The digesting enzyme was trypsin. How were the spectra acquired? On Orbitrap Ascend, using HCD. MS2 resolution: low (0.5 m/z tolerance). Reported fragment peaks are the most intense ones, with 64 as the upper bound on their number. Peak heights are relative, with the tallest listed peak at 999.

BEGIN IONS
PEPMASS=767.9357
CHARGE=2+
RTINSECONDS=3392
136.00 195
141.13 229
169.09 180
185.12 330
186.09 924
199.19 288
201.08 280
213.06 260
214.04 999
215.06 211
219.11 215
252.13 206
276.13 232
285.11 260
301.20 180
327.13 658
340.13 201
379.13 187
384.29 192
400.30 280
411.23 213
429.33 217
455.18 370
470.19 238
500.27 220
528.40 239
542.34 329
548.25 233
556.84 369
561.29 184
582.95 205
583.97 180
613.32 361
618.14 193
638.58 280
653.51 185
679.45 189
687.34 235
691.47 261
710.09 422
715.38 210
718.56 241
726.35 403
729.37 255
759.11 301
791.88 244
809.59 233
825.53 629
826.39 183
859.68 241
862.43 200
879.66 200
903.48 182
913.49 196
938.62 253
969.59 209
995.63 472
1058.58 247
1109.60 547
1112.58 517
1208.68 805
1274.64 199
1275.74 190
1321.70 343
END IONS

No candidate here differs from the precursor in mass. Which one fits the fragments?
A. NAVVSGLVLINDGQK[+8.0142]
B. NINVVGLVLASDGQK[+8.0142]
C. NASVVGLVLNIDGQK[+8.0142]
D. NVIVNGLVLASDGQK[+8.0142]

Result: D, NVIVNGLVLASDGQK[+8.0142].

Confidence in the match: 0.99
Fragment annotation:
  340.13 y3
  455.18 y4
  542.34 y5
  613.32 y6
  726.35 y7
  825.53 y8
  938.62 y9
  995.63 y10
  1109.60 y11
  1208.68 y12
  1321.70 y13
  214.04 b2
  327.13 b3
  809.59 b8
  186.09 a2
  759.11 precursor-H2O++
  826.39 y8 13C